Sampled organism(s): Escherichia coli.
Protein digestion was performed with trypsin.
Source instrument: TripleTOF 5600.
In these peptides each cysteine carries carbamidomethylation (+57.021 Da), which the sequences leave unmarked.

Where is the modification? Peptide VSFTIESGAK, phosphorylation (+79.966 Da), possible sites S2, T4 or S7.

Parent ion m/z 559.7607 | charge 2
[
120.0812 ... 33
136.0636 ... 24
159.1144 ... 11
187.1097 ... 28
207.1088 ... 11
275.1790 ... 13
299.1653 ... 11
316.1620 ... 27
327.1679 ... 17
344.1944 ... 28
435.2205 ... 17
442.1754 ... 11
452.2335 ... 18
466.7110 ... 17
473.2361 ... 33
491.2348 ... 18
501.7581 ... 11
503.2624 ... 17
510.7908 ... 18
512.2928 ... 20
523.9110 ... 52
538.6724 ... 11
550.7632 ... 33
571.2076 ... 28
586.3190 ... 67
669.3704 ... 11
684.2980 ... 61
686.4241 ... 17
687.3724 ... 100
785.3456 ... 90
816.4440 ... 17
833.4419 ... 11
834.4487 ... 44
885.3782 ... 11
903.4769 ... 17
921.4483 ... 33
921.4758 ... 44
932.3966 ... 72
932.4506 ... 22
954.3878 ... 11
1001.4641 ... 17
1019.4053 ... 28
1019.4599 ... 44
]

Modified at S7: VSFTIES(ph)GAK. What is seen for b4+ at 435.2205, y5+ at 571.2076 and y6+ at 684.2980 fits S7 and does not fit T4. Supporting ion data: y6+ at 684.2980, y7+ at 785.3456 and y8+ at 932.3966. Fit: S7, not S2.

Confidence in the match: 0.99
Fragment annotation:
m/z 120.0812: imm F
m/z 159.1144: a2+
m/z 187.1097: b2+
m/z 316.1620: b3-H2O+
m/z 344.1944: y4-H3PO4+
m/z 435.2205: b4+
m/z 442.1754: y4+
m/z 466.7110: y8++
m/z 473.2361: y5-H3PO4+
m/z 550.7632: prec-H2O++
m/z 571.2076: y5+
m/z 586.3190: y6-H3PO4+
m/z 684.2980: y6+
m/z 687.3724: y7-H3PO4+
m/z 785.3456: y7+
m/z 834.4487: y8-H3PO4+
m/z 921.4758: y9-H3PO4+
m/z 932.3966: y8+
m/z 954.3878: b9-H2O+
m/z 1019.4599: y9+